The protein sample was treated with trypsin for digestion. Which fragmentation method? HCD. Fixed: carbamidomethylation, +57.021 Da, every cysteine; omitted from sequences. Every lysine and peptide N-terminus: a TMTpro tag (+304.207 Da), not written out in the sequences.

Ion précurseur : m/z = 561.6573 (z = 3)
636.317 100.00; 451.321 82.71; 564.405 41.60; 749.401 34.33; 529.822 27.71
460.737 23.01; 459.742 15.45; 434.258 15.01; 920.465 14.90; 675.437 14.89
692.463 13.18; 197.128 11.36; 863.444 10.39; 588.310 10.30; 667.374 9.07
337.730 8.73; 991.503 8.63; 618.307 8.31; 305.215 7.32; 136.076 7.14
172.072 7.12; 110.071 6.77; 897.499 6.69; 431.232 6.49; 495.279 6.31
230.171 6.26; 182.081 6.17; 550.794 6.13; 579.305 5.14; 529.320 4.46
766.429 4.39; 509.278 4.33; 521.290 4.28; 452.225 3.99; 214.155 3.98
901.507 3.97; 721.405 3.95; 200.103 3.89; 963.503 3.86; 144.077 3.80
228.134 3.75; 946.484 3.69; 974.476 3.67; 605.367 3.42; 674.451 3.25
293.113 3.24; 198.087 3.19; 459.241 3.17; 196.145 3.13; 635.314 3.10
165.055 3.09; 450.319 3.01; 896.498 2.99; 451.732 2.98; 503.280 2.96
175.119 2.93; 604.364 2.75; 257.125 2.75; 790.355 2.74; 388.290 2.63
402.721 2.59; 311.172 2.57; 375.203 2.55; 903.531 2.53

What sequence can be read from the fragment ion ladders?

The 3+ precursor at m/z 561.6573 corresponds to a neutral mass of 1681.950 Da.

With water plus a proton (19.018) as the starting point, the y ladder from the C-terminus reads:
y1 451.321: +432.303 = K(+304.21)
y2 564.405: +113.084 = L/I
y3 692.463: +128.058 = Q
Whole peptide (MH+) minus the last y ion: 990.49 = unidentified residues

b-ion ladder, read starting at the N-terminus, from a single proton (1.007):
b1 434.258: +433.251 = E with the terminal +304.21
b2 521.290: +87.032 = S
b3 636.317: +115.027 = D
b4 749.401: +113.084 = L/I
b5 863.444: +114.043 = N
b6 920.465: +57.021 = G
b7 991.503: +71.038 = A
The gap from the last b ion to the whole peptide (MH+, less water) is 673.44, which corresponds to unidentified residues

The matched peptide reads ESDLNGAQIK and has a calculated mass of 1681.950 Da. The masses do not tell L from I, so that choice is not read from the ladders.

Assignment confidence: very high, 99%
Peak annotations:
144.077 internal NG-CO
172.072 internal NG
200.103 internal AQ
228.134 internal LN
257.125 internal GAQ
305.215 tag ion
434.258 b1
451.321 y1
503.280 b2-H2O
521.290 b2
564.405 y2
618.307 b3-H2O
636.317 b3
674.451 y3-H2O
675.437 y3-NH3
692.463 y3
721.405 a4
749.401 b4
863.444 b5
920.465 b6
963.503 a7
974.476 b7-NH3
991.503 b7